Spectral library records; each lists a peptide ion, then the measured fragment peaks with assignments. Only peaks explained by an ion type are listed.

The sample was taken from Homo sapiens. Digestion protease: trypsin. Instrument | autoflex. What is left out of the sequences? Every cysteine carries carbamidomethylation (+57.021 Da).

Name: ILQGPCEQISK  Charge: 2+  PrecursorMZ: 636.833
199.177 5 a2
283.141 8 QGP internal
355.230 19 b3
431.211 9 y7 2+
475.286 19 y4
514.740 24 y9-H2O 2+
523.748 20 y9 2+
580.289 12 y10 2+
861.408 31 y7
918.430 100 y8
1028.486 7 y9-H2O
1029.470 37 y9-NH3
1046.487 49 y9
Confidence: almost certain, 99%

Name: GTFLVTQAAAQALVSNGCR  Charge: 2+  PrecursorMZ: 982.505
288.132 20 b3-H2O
392.166 19 y3
500.289 33 b5-H2O
506.218 18 y4
576.209 29 y5-NH3
593.238 76 y5
692.318 77 y6
723.859 21 y14 2+
747.399 91 b7
805.405 59 y7
818.438 44 b8
859.398 19 y8-NH3
876.429 70 y8
903.461 26 y17 2+
973.513 20 precursor-H2O 2+
1075.539 31 y10
1088.589 19 b11
1142.575 19 b12-NH3
1146.566 100 y11
1159.603 25 b12
1217.591 37 y12
1345.672 28 y13
1446.700 49 y14
Confidence: almost certain, 99%

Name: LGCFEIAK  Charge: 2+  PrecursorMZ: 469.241
218.151 12 y2
331.230 19 y3
365.127 17 GCF internal
375.672 11 y6-NH3 2+
390.199 20 FEI internal
437.147 10 CFE internal
442.265 6 y4-H2O
460.272 12 y4
550.233 19 CFEI internal
579.257 14 a5
607.255 15 b5
607.341 52 y5
767.376 51 y6
824.394 100 y7
Confidence: almost certain, 99%